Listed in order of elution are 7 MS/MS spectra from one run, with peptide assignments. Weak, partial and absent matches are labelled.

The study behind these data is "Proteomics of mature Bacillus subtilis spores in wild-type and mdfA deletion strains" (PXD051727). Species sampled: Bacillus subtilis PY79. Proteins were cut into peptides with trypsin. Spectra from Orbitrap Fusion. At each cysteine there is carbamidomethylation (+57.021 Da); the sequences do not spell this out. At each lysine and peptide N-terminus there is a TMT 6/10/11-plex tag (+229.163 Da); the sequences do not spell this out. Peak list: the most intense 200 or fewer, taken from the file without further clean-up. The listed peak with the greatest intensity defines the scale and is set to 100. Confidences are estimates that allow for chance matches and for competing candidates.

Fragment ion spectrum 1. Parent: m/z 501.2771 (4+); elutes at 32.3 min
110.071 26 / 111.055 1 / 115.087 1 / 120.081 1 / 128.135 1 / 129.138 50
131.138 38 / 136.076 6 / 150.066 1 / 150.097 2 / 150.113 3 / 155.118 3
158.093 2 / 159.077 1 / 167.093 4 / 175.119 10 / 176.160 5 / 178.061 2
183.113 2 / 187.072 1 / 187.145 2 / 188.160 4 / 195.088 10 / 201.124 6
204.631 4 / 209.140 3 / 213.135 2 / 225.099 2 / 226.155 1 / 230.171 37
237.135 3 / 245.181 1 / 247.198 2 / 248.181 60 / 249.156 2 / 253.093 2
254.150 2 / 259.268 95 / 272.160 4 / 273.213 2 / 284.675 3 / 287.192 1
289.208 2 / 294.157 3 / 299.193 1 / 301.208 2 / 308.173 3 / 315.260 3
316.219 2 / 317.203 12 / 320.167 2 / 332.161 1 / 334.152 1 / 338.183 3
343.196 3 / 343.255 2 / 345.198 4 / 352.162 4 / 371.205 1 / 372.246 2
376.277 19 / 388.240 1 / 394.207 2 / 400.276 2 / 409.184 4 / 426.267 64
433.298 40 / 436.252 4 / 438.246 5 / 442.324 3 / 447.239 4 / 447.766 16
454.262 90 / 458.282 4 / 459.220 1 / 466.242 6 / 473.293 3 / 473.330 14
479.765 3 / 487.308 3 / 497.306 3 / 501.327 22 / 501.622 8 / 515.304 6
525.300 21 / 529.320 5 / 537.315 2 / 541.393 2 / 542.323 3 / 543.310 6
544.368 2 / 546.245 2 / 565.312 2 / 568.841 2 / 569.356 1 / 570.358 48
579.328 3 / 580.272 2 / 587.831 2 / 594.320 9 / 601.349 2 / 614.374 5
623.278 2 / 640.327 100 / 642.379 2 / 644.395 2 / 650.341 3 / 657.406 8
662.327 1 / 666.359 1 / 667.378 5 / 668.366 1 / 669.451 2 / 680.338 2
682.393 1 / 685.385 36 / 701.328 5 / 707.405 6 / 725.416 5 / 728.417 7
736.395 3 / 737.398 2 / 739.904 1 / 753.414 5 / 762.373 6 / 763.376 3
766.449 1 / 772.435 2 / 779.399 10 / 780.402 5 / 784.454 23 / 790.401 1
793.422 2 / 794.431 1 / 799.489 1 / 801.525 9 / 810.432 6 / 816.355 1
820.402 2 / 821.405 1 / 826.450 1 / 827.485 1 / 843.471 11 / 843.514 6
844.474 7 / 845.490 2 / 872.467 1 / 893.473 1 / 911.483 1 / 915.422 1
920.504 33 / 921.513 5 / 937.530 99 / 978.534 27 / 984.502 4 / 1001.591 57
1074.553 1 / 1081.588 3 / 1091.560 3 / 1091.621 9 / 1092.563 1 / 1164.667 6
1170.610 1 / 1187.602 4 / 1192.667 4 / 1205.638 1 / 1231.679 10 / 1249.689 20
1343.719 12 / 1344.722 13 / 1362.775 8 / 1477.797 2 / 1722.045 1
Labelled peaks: 376.277 [y1], 433.298 [y2], 570.358 [y3], 685.385 [y4], 343.196 [y4++], 784.454 [y5], 978.534 [y7], 1091.621 [y8], 1192.667 [y9], 1249.689 [y10], 1362.775 [y11], 1477.797 [y12], 317.203 [b1], 454.262 [b2], 525.300 [b3], 640.327 [b4], 753.414 [b5], 810.432 [b6], 911.483 [b7], 1081.588 [b9], 667.378 [y4-H2O], 766.449 [y5-H2O], 587.831 [y9-H2O++], 1231.679 [y10-H2O], 436.252 [b2-H2O], 254.150 [b3-H2O++], 893.473 [b7-H2O], 447.239 [b7-H2O++], 289.208 [a1], 426.267 [a2], 497.306 [a3], 725.416 [a5], 159.077 [internal GT], 167.093 [internal GH-CO], 187.072 [internal AN[Deamidated]], 195.088 [internal GH], 209.140 [internal HV-CO], 225.099 [internal DH-CO], 237.135 [internal HV], 253.093 [internal DH], 272.160 [internal IGT], 294.157 [internal GHV], 308.173 [internal IGH], 352.162 [internal HVD], 409.184 [internal GHVD], 110.071 [Imm-H], 230.171 [intact tag], 128.135 [reporter ion], 129.138 [reporter ion], 131.138 [reporter ion]
Sequence: SHAN[Deamidated]IGTIGHVDHGK (very strong)
Bonds covered: 14 of 14
Observed mass: 2001.079 Da

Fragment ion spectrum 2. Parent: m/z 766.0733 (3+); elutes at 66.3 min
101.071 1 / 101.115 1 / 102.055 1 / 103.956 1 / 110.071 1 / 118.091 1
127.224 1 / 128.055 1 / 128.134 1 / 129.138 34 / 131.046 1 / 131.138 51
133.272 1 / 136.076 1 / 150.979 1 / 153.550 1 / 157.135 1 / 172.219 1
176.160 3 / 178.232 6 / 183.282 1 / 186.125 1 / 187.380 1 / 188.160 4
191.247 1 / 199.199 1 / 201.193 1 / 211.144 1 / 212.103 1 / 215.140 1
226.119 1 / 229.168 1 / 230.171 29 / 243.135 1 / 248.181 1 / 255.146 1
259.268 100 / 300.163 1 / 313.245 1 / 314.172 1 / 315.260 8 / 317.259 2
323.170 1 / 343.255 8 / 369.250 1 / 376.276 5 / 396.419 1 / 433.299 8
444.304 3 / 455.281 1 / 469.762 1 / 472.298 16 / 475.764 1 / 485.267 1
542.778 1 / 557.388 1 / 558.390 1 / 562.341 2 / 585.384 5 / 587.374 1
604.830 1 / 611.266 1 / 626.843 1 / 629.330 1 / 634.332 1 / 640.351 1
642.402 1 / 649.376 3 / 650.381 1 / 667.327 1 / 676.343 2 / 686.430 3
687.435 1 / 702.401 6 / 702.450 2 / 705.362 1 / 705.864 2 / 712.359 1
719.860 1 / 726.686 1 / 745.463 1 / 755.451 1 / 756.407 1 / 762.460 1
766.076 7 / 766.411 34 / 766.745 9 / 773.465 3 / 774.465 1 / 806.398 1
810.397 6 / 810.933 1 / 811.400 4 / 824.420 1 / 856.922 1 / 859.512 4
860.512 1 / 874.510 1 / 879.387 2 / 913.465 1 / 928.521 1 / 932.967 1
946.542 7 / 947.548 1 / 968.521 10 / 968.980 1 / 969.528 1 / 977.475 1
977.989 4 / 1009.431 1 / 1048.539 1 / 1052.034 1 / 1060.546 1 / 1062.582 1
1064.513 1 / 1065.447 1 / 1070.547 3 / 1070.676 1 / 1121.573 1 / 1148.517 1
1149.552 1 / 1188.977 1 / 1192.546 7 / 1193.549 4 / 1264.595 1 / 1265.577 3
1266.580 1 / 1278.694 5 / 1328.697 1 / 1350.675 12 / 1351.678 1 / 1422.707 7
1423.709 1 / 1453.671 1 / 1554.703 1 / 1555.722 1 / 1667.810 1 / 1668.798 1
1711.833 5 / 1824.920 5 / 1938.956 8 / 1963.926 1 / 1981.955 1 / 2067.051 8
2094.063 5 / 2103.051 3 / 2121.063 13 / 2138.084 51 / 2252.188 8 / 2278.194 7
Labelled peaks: 376.276 [y1], 433.299 [y2], 562.341 [y3], 649.376 [y4], 762.460 [y5], 859.512 [y6], 946.542 [y7], 1422.707 [y11], 1711.833 [y14], 1824.920 [y15], 343.255 [b1], 472.298 [b2], 585.384 [b3], 686.430 [b4], 773.465 [b5], 874.510 [b6], 1350.675 [b10], 968.980 [y16-NH3++], 755.451 [b5-H2O], 315.260 [a1], 444.304 [a2], 557.388 [a3], 745.463 [a5], 766.076 [p+++], 101.071 [Imm-Q], 102.055 [Imm-E], 230.171 [intact tag], 128.134 [reporter ion], 129.138 [reporter ion], 131.138 [reporter ion], 558.390 [a3 13C], 650.381 [y4 13C], 687.435 [b4 13C], 774.465 [b5 13C], 860.512 [y6 13C], 947.548 [y7 13C], 1351.678 [b10 13C], 1423.709 [y11 13C]
Sequence: LEITSTPNQDSPLSEGK with a sodium ion in place of a proton (+21.982 Da) (unlocalised) (strong)
Observed mass: 2295.198 Da

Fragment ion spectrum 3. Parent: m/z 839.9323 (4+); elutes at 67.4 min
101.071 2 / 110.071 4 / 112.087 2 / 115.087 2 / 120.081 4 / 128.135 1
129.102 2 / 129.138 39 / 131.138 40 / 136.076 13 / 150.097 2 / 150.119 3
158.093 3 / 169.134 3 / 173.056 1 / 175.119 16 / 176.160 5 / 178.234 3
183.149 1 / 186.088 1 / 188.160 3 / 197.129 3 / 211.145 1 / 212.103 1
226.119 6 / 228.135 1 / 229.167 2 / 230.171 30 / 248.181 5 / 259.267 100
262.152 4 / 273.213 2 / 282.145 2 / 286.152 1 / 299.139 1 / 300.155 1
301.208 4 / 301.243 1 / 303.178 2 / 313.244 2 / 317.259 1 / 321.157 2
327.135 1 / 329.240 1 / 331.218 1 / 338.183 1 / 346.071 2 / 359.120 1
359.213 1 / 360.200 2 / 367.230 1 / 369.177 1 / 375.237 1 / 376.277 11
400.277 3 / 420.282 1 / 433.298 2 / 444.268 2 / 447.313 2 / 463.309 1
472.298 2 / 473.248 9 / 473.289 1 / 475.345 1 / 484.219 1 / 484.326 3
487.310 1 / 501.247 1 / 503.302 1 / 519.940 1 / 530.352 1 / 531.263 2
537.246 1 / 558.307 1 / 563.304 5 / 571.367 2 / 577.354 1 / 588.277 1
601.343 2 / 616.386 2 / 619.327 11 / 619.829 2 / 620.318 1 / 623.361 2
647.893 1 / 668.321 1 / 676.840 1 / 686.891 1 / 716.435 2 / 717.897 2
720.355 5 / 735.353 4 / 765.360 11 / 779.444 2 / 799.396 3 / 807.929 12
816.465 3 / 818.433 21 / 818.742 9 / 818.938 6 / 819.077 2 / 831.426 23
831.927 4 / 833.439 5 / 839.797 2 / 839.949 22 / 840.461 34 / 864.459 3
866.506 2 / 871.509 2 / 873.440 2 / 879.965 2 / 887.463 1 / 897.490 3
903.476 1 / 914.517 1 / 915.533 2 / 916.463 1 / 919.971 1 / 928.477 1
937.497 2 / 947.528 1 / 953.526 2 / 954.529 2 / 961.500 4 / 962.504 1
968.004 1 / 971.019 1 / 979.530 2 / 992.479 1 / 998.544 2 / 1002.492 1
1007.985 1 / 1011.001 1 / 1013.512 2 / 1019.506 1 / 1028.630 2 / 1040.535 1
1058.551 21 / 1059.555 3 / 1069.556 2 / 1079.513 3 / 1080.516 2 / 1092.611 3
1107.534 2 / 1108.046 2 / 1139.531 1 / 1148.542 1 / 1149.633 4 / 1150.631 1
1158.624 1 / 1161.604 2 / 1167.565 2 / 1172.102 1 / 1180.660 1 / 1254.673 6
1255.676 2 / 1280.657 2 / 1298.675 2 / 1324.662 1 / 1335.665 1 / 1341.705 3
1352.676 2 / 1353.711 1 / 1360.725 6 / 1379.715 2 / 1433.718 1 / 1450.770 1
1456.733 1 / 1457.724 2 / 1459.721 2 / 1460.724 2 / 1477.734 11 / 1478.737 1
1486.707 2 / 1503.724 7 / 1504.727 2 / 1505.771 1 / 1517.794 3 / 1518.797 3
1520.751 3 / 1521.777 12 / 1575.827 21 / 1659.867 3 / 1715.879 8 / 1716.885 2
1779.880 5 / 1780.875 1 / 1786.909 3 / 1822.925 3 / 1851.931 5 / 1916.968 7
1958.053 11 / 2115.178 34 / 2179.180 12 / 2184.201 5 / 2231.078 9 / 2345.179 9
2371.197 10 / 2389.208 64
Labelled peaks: 175.119 [y1], 375.237 [y3], 720.355 [y6], 833.439 [y7], 961.500 [y8], 1058.551 [y9], 1254.673 [y11], 1341.705 [y12], 301.208 [b1], 563.304 [b3], 735.353 [b5], 1092.611 [b6], 1149.633 [b7], 1360.725 [b9], 1518.797 [b11], 1575.827 [b12], 1779.880 [b14], 158.093 [y1-NH3], 1040.535 [y9-H2O], 619.327 [y11-NH3++], 1715.879 [b14-CH4SO], 1786.909 [b15-CH4SO], 1352.676 [b23-H2O++], 273.213 [a1], 420.282 [a2], 101.071 [Imm-Q], 112.087 [Imm-R-NH3], 120.081 [Imm-F], 136.076 [Imm-Y], 230.171 [intact tag], 128.135 [reporter ion], 129.138 [reporter ion], 131.138 [reporter ion], 619.829 [y11-NH3++ 13C], 962.504 [y8 13C], 1059.555 [y9 13C], 1150.631 [b7 13C], 1255.676 [y11 13C], 1716.885 [b14-CH4SO 13C], 1780.875 [b14 13C]
Sequence: AFDGDKGPNTGGM[Oxidation]GAYSPVPQISEETVR isolated at M+2 (strong)
Bonds covered: 17 of 27
Observed mass: 3355.700 Da (M+2 peak)

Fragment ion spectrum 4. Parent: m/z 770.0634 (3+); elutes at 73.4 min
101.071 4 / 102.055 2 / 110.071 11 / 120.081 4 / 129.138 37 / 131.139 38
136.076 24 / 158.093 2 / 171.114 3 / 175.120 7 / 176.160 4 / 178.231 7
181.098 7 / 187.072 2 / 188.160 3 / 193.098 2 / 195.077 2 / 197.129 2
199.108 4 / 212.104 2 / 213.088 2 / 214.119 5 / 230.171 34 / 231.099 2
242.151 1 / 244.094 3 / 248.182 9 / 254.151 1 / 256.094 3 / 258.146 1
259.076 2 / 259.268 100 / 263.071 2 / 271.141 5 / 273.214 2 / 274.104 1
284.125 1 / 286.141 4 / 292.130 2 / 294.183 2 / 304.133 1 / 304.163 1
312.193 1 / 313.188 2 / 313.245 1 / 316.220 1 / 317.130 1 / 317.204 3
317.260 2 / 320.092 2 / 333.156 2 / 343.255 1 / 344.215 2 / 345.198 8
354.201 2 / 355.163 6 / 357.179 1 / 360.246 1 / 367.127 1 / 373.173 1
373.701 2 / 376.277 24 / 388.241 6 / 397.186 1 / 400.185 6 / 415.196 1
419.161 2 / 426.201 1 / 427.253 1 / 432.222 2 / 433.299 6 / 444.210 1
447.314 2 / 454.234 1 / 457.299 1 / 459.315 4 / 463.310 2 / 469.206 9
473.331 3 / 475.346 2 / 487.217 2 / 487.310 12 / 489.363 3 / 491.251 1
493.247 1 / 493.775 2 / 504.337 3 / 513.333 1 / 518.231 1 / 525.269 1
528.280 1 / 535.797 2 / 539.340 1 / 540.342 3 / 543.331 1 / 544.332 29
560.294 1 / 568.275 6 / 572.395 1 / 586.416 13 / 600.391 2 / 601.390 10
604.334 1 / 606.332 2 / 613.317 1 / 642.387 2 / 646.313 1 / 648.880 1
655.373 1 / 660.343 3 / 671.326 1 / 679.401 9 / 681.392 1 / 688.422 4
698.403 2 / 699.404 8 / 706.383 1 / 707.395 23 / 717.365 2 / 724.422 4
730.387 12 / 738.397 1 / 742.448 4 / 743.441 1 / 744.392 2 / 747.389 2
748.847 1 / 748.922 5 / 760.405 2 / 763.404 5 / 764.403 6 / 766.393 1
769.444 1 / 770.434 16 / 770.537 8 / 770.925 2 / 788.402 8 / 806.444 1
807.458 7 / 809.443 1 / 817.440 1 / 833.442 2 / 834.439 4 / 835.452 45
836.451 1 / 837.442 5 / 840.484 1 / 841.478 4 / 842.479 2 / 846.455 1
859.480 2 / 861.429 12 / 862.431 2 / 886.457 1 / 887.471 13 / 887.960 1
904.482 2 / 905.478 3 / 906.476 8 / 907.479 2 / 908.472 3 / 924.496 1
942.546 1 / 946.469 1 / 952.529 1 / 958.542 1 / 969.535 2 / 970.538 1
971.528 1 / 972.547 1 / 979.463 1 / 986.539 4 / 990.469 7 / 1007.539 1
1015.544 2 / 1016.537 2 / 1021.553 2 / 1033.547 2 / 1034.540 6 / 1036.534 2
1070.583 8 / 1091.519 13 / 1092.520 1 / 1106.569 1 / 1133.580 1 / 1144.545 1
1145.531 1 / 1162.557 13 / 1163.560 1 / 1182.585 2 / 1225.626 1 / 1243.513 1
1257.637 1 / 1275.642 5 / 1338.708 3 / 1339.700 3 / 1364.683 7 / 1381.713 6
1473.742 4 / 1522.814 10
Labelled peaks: 175.120 [y1], 304.163 [y2], 432.222 [y3], 730.387 [y6], 861.429 [y7], 990.469 [y8], 1091.519 [y9], 1162.557 [y10], 1275.642 [y11], 1473.742 [y13], 317.204 [b1], 388.241 [b2], 487.310 [b3], 544.332 [b4], 707.395 [b5], 835.452 [b6], 1033.547 [b8], 158.093 [y1-NH3], 415.196 [y3-NH3], 528.280 [y4-NH3], 1144.545 [y10-H2O], 1145.531 [y10-NH3], 1257.637 [y11-H2O], 817.440 [b6-H2O], 1015.544 [b8-H2O], 360.246 [a2], 459.315 [a3], 679.401 [a5], 807.458 [a6], 294.183 [internal PTL-H2O], 312.193 [internal PTL], 317.130 [internal MGQ], 419.161 [internal TEMG], 613.317 [internal PTLATE], 101.071 [Imm-Q], 102.055 [Imm-E], 136.076 [Imm-Y], 230.171 [intact tag], 129.138 [reporter ion], 131.139 [reporter ion], 836.451 [b6 13C], 862.431 [y7 13C], 1092.520 [y9 13C], 1163.560 [y10 13C]
Sequence: SAVGYQPTLATEMGQLQER (very strong)
Bonds covered: 15 of 18
Observed mass: 2307.168 Da

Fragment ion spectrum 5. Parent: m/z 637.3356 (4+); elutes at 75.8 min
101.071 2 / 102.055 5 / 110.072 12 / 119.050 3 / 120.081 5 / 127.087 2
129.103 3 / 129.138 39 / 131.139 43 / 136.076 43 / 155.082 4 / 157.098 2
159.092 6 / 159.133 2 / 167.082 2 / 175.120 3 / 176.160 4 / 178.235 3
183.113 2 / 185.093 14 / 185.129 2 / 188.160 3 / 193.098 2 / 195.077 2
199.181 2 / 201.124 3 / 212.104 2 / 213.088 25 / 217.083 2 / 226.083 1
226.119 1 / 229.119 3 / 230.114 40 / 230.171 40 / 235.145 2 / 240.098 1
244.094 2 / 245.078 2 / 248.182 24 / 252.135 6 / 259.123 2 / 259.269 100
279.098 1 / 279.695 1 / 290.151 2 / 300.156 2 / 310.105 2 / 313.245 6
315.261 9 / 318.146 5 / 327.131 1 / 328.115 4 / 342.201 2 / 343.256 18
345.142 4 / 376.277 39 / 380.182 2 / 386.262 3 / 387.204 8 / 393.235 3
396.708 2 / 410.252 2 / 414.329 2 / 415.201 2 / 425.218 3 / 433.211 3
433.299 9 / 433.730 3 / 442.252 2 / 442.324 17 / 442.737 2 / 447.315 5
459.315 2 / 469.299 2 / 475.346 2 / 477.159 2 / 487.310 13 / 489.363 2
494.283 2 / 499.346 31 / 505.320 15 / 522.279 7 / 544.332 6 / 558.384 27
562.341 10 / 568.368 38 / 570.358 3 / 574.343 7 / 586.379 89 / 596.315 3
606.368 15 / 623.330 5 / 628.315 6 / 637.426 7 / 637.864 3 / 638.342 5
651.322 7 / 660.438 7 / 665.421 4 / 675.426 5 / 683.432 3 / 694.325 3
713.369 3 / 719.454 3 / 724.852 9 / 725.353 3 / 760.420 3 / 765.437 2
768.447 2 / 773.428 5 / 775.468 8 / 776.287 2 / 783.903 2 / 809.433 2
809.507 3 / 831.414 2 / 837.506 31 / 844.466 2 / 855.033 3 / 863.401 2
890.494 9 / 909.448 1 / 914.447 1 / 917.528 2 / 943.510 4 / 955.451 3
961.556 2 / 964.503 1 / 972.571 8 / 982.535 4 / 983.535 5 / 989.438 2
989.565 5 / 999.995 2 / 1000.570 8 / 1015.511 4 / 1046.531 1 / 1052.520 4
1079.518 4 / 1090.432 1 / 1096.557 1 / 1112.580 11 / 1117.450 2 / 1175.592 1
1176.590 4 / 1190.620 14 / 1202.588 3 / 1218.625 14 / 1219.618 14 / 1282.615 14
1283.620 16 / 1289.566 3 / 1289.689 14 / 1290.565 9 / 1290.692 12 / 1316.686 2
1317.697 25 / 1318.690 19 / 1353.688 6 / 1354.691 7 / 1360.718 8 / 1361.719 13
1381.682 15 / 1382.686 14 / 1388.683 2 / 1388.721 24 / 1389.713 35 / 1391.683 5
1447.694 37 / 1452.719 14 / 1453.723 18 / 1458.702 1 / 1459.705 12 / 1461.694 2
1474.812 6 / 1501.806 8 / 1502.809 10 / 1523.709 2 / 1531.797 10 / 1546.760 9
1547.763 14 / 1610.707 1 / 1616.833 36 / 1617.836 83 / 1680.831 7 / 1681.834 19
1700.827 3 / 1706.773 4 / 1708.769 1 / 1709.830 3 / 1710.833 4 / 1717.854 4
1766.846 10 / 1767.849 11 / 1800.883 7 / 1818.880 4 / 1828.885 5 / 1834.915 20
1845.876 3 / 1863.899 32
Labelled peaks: 376.277 [y1], 505.320 [y2], 606.368 [y3], 719.454 [y4], 961.556 [y7], 1112.580 [y8], 1447.694 [y11], 1546.760 [y12], 1709.830 [y13], 1766.846 [y14], 1863.899 [y15], 343.256 [b1], 442.324 [b2], 499.346 [b3], 586.379 [b4], 683.432 [b5], 837.506 [b7], 1000.570 [b8], 487.310 [y2-H2O], 1845.876 [y15-H2O], 568.368 [b4-H2O], 665.421 [b5-H2O], 315.261 [a1], 414.329 [a2], 558.384 [a4], 809.507 [a7], 972.571 [a8], 252.135 [internal PPG], 318.146 [internal PGY], 415.201 [internal PPGY], 101.071 [Imm-Q], 102.055 [Imm-E], 136.076 [Imm-Y], 230.171 [intact tag], 129.138 [reporter ion], 131.139 [reporter ion], 1547.763 [y12 13C], 1710.833 [y13 13C], 1767.849 [y14 13C]
Sequence: LVGSPPGYVGYDEGGQLTEK + a sodium ion in place of a proton (+21.982 Da) (site open) (strong)
Observed mass: 2545.313 Da

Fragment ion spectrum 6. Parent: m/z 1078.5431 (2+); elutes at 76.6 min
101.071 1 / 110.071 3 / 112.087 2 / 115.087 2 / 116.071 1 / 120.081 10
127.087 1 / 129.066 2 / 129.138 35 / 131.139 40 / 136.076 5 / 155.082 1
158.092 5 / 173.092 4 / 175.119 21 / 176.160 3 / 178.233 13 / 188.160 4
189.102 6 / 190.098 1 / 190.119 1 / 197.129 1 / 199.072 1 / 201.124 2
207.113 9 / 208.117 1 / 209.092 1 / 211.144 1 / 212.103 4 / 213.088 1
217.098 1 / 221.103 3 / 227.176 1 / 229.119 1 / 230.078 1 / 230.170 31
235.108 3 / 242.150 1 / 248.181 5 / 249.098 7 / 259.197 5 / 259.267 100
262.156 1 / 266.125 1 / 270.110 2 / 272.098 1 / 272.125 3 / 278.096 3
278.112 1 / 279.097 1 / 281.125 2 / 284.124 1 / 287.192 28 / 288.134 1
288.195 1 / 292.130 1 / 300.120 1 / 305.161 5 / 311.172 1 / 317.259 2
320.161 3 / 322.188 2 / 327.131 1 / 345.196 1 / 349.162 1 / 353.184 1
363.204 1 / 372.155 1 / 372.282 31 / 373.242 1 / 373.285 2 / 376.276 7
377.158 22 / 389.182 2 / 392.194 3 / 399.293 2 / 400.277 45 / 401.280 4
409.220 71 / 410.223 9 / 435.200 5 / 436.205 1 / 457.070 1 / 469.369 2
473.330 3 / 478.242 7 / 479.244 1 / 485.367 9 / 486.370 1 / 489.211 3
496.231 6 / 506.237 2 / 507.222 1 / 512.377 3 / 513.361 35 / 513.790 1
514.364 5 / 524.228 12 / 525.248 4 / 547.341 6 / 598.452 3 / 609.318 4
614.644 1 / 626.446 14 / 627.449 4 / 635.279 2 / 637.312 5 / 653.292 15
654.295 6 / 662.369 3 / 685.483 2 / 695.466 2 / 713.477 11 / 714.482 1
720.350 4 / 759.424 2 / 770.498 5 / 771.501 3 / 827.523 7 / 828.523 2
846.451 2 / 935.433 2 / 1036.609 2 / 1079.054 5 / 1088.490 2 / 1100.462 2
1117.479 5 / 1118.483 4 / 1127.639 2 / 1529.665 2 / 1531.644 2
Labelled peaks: 175.119 [y1], 322.188 [y2], 409.220 [y3], 653.292 [y5], 1117.479 [y9], 1529.665 [y14], 287.192 [b1], 400.277 [b2], 513.361 [b3], 626.446 [b4], 713.477 [b5], 770.498 [b6], 827.523 [b7], 158.092 [y1-NH3], 305.161 [y2-NH3], 392.194 [y3-NH3], 506.237 [y4-H2O], 507.222 [y4-NH3], 635.279 [y5-H2O], 1100.462 [y9-NH3], 695.466 [b5-H2O], 259.197 [a1], 372.282 [a2], 485.367 [a3], 598.452 [a4], 685.483 [a5], 127.087 [internal GP-CO], 155.082 [internal GP], 201.124 [internal LS], 207.113 [internal SF-CO], 212.103 [internal PN], 217.098 [internal SF-H2O], 227.176 [internal II], 235.108 [internal SF], 279.097 [internal YD], 112.087 [Imm-R-NH3], 120.081 [Imm-F], 136.076 [Imm-Y], 230.170 [intact tag], 129.138 [reporter ion], 131.139 [reporter ion], 208.117 [internal SF-CO 13C], 288.195 [b1 13C], 373.285 [a2 13C], 401.280 [b2 13C], 410.223 [y3 13C], 486.370 [a3 13C], 514.364 [b3 13C], 627.449 [b4 13C], 654.295 [y5 13C], 714.482 [b5 13C], 771.501 [b6 13C], 828.523 [b7 13C], 1118.483 [y9 13C]
Sequence: GIILSGGPNSVYDEN[Deamidated]SFR isolated at M+1 (moderate); alternatively GIILSGGPN[Deamidated]SVYDEN[Deamidated]SFR (very weak)
Either deamidation, or the instrument picked a heavier isotope.
Observed mass: 2155.072 Da (M+1 peak)

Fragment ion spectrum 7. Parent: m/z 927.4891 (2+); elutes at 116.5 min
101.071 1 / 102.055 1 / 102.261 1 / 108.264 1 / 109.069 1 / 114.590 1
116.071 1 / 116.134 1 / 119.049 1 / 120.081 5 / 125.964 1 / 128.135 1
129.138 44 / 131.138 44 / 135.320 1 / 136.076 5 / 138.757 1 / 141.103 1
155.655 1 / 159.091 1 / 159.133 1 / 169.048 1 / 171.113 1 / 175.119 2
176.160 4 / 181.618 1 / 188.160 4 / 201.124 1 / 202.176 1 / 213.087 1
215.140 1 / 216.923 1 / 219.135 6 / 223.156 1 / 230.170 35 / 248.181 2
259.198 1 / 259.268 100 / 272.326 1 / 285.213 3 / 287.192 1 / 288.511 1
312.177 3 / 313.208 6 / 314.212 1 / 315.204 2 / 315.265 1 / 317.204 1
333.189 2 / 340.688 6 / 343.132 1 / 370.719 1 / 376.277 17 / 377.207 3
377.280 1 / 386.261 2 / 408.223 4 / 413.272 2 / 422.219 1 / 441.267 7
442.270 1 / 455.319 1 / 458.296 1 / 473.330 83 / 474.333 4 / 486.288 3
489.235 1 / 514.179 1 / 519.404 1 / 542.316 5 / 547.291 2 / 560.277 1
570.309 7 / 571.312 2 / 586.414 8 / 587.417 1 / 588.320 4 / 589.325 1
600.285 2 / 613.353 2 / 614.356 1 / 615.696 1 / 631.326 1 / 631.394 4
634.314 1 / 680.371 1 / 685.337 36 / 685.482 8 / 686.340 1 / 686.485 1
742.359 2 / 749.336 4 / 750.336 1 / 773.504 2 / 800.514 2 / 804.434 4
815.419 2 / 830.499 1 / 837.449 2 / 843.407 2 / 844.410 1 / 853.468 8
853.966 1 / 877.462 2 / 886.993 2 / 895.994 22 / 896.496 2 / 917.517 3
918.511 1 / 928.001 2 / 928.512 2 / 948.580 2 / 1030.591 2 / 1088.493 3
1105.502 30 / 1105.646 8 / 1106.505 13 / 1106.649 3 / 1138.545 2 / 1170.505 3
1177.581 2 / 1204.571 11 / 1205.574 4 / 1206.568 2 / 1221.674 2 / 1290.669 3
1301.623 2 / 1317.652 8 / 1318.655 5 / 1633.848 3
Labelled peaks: 376.277 [y1], 473.330 [y2], 586.414 [y3], 685.482 [y4], 800.514 [y5], 1105.646 [y8], 377.207 [b1], 634.314 [b3], 749.336 [b4], 455.319 [y2-H2O], 441.267 [b2-CH4SO], 570.309 [b3-CH4SO], 685.337 [b4-CH4SO], 742.359 [b5-CH4SO], 843.407 [b6-CH4SO], 1105.502 [b8-CH4SO], 1204.571 [b9-CH4SO], 1317.652 [b10-CH4SO], 101.071 [Imm-Q], 102.055 [Imm-E], 120.081 [Imm-F], 230.170 [intact tag], 128.135 [reporter ion], 129.138 [reporter ion], 131.138 [reporter ion], 377.280 [y1 13C], 442.270 [b2-CH4SO 13C], 474.333 [y2 13C], 571.312 [b3-CH4SO 13C], 587.417 [y3 13C], 686.340 [b4-CH4SO 13C], 686.485 [y4 13C], 750.336 [b4 13C], 844.410 [b6-CH4SO 13C], 1106.505 [b8-CH4SO 13C], 1106.649 [y8 13C], 1205.574 [b9-CH4SO 13C], 1206.568 [b9-CH4SO 13C2], 1318.655 [b10-CH4SO 13C]
Sequence: M[Oxidation]QEN[Deamidated]GTFDVLPK (strong)
Bonds covered: 8 of 11
Observed mass: 1852.964 Da